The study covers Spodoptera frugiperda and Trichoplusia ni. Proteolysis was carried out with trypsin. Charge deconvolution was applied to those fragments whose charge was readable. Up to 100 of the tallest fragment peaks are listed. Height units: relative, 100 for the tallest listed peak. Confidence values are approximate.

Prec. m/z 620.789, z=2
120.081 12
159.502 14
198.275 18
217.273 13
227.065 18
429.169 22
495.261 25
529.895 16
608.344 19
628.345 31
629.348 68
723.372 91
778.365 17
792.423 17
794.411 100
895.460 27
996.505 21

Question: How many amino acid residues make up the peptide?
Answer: Peptide length = 11 residues.

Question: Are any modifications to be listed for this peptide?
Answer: Nope.

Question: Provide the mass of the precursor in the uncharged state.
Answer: Result 1239.563 Da; calc: (m/z − 1.00728) × 2.

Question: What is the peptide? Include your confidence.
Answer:
#1 EDTTADLNSFK | 0.99

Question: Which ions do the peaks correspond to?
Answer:
120.08: imm(F)
227.07: b2-H2O
429.17: b4-H2O
495.26: y4
608.34: y5
723.37: y6
794.41: y7
895.46: y8
996.51: y9

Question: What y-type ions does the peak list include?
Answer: y4, y5, y6, y7, y8 and y9.